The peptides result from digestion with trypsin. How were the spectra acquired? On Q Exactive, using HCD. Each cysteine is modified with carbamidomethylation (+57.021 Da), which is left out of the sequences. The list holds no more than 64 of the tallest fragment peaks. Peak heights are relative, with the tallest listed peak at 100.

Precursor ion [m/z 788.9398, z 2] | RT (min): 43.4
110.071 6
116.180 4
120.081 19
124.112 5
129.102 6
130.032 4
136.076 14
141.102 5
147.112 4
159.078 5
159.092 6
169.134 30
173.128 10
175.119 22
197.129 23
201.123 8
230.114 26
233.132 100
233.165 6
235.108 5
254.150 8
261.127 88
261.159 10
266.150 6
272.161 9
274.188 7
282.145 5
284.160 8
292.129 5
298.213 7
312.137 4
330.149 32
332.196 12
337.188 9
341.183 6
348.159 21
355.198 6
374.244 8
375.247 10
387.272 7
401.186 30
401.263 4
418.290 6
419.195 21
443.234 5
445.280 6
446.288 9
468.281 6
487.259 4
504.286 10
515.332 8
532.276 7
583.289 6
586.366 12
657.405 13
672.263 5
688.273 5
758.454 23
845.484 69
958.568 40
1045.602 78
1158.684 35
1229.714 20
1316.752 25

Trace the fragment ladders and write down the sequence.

Taking the precursor at m/z 788.9398 with its charge of 2+, we get a neutral mass of 1575.865 Da.

y series, C-terminal residue first, counted from water plus a proton (19.018):
y1 175.119: +156.101 = R
y2 274.188: +99.069 = V
y3 387.272: +113.084 = L/I
y4 515.332: +128.060 = Q
y5 586.366: +71.034 = A
y6 657.405: +71.039 = A
y7 758.454: +101.049 = T
y8 845.484: +87.030 = S
y9 958.568: +113.084 = L/I
y10 1045.602: +87.034 = S
y11 1158.684: +113.082 = L/I
y12 1229.714: +71.030 = A
y13 1316.752: +87.038 = S
Last y ion to whole peptide (MH+): 260.12 = perhaps L/I + M(+15.99), or P + Y (order unknown)

The b series is read from the N-terminus and starts from a proton (1.007):
b2 261.127: +260.120 = perhaps L/I + M(+15.99), or P + Y (order unknown)
b3 348.159: +87.032 = S
b4 419.195: +71.036 = A
b5 532.276: +113.081 = L/I

The steps fix (260.120 Da)SALSLSTAAQLVR, where a mass stands for residues that they leave open. Each L may be isoleucine.

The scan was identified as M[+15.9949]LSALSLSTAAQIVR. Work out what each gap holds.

260.120: M[+15.9949]L, 260.119 by calculation
Its calculated mass is 1575.865 Da, and the precursor gives 1575.865.

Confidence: very strong, 99%
Labelled peaks: internal SA 159.078; internal LS-CO 173.128; y1 175.119; b2-CH4SO 197.129; internal LS 201.123; a2 233.132; internal LSA-H2O 254.150; b2 261.127; internal LSA 272.161; y2 274.188; b3-CH4SO 284.160; b3-H2O 330.149; b3 348.159; b4-CH4SO 355.198; y3 387.272; b4-H2O 401.186; b4 419.195; b5-CH4SO 468.281; a5 504.286; y4 515.332; b5 532.276; y5 586.366; y6 657.405; y7 758.454; y8 845.484; y9 958.568; y10 1045.602; y11 1158.684; y12 1229.714; y13 1316.752